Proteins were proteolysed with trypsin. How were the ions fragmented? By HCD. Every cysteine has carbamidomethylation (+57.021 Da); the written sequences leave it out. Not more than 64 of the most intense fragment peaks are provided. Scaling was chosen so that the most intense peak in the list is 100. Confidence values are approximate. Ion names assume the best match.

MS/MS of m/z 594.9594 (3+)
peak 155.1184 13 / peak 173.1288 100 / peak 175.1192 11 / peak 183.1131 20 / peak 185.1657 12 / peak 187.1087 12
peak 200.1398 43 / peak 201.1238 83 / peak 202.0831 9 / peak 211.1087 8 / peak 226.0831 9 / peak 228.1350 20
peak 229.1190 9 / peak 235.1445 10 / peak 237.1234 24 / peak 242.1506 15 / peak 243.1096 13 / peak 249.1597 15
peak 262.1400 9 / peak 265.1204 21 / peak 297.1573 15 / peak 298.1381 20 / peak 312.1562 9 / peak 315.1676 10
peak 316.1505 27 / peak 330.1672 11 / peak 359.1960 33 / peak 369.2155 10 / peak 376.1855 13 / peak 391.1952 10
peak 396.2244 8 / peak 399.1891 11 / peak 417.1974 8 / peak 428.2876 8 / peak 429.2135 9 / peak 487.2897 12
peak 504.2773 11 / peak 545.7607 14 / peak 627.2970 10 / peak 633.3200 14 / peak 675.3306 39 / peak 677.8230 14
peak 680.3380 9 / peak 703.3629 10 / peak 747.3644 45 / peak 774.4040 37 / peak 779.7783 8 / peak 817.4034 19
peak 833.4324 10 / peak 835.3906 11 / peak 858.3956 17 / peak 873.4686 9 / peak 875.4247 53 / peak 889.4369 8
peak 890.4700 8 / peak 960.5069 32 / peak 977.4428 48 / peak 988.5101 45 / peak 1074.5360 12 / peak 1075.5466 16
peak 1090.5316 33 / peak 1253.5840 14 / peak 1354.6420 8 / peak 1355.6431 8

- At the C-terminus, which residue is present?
  Lysine, i.e. K.

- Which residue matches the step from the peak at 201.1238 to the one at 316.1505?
  Spacing 115.0267 -> aspartate (D), residue mass 115.0269.

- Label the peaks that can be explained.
  y2 +DK (262.1400); y3 +P (359.1960); y4 +K (487.2897); y6 +SE (703.3629); y7 +N (817.4034); y8 +C (977.4428); y9 +I (1090.5316); y9^2+ (545.7607); y10 +Y (1253.5840); y10^2+ (627.2970); y11 +T (1354.6420); y11^2+ (677.8230); y14^2+ +SDI (835.3906); b2 +LS (201.1238); b3 +D (316.1505); y4-H2O^2+ (235.1445); b2-H2O (183.1131); b3-H2O (298.1381); b6-H2O (675.3306); a2 (173.1288); internal NS (202.0831); internal DI (229.1190); internal TY-CO (237.1234); internal TY (265.1204); internal DIT-H2O (312.1562); internal DIT (330.1672); internal SDIT (417.1974); y11 isotope (1355.6431)

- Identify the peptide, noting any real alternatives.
  LSDITYICNSEKPDK
Estimated confidence: 0.99
Probable second peptide in the scan: INSVVGEINDK (2+, m/z 594.32): b2 (228.1350); b3 (315.1676); y3 (376.1855); y7 (774.4040); y8 (873.4686); y9 (960.5069)